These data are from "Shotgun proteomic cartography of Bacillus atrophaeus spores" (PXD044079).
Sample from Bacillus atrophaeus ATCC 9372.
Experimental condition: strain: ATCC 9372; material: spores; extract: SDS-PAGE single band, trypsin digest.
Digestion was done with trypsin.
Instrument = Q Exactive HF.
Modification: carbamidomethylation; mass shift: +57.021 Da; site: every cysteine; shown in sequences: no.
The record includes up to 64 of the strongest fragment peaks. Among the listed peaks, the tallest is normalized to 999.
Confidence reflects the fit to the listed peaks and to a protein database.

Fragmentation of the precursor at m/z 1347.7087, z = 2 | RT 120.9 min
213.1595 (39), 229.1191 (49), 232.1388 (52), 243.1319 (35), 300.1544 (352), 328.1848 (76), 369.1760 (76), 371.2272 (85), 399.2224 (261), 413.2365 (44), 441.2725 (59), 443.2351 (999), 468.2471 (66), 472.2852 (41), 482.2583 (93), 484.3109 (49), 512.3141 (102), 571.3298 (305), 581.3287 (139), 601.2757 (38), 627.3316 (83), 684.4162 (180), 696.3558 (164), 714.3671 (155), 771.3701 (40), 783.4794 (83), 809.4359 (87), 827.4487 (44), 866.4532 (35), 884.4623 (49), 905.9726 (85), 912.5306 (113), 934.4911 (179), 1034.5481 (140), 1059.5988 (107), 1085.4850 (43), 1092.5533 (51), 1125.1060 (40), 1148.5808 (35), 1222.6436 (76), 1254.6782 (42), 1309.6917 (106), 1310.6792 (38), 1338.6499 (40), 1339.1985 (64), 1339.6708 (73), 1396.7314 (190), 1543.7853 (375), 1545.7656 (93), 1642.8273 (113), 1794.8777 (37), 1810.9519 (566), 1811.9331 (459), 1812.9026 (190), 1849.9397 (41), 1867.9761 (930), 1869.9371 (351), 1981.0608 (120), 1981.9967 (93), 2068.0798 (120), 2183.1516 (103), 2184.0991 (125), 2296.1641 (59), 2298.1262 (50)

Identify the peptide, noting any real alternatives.
- ADIVLDSIGPAVFSSYFEVLKPNGR, probability 0.99

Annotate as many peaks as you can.
mz,ion
213.1595,internal-IV
229.1191,internal-DI
232.1388,y2
300.1544,b3
328.1848,internal-DIV
371.2272,a4
399.2224,b4
441.2725,internal-DIVL
443.2351,y4
484.3109,a5
512.3141,b5
571.3298,y5
627.3316,b6
684.4162,y6
696.3558,b7-H2O
714.3671,b7
783.4794,y7
809.4359,b8-H2O
827.4487,b8
866.4532,b9-H2O
884.4623,b9
905.9726,y16 2+
912.5306,y8
934.4911,y17 2+
1034.5481,y19 2+
1059.5988,y9
1148.5808,y21 2+
1222.6436,y10
1254.6782,y23 2+
1309.6917,y11
1339.1985,p-NH3 2+
1396.7314,y12
1543.7853,y13
1642.8273,y14
1810.9519,y16
1849.9397,y17-H2O
1867.9761,y17
1981.0608,y18
2068.0798,y19
2183.1516,y20
2296.1641,y21

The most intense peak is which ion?
Assignment for m/z 443.2351: y4, i.e. the last 4 residues (PNGR), charge 1+.

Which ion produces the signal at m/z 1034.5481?
At m/z 1034.5481 the ion is y19 2+, which denotes the last 19 residues (SIGPAVFSSYFEVLKPNGR), charge 2+.